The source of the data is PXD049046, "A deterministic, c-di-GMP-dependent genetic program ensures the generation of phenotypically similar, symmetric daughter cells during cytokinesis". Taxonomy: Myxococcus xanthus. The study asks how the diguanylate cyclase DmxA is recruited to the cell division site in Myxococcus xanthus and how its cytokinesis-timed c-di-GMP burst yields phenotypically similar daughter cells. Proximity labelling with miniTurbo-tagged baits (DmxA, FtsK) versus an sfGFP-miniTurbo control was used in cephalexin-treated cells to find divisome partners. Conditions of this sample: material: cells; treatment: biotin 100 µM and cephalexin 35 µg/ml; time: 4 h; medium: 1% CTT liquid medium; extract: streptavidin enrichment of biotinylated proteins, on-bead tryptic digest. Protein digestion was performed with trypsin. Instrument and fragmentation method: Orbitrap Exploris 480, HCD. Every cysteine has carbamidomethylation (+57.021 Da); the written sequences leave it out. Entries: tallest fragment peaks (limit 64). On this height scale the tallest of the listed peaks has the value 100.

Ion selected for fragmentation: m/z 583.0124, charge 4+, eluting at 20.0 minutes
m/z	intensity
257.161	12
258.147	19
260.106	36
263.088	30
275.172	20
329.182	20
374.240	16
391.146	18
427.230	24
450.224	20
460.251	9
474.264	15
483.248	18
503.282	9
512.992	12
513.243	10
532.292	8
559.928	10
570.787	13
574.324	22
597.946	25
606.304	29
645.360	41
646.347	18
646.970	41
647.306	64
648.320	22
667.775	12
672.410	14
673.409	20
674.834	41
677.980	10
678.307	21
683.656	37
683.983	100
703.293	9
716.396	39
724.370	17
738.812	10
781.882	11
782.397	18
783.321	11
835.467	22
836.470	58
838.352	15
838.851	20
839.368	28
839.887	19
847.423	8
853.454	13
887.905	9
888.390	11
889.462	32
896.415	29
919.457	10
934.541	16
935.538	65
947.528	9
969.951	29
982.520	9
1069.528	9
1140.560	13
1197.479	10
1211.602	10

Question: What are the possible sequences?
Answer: MMQFNDDVHAASEHAAAEVQK
Match probability: 99%

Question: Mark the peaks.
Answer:
275.17	y2
374.24	y3
503.28	y4
574.32	y5
645.36	y6
716.40	y7
853.45	y8
427.23	y8²⁺
1069.53	y10
1140.56	y11
570.79	y11²⁺
1211.60	y12
606.30	y12²⁺
674.83	y13²⁺
450.22	y13³⁺
724.37	y14²⁺
483.25	y14³⁺
781.88	y15²⁺
559.93	y16³⁺
896.42	y17²⁺
597.95	y17³⁺
969.95	y18²⁺
646.97	y18³⁺
263.09	b2
391.15	b3
257.16	y2-H2O
258.15	y2-NH3
887.91	y17-NH3²⁺
260.11	internal MQ
647.31	y18³⁺+i
Apparently also in the isolation window: TQVYGEVVLR, 2+, precursor 582.32. Ions: b3 329.18, b6 678.31, y7 835.47, y8 934.54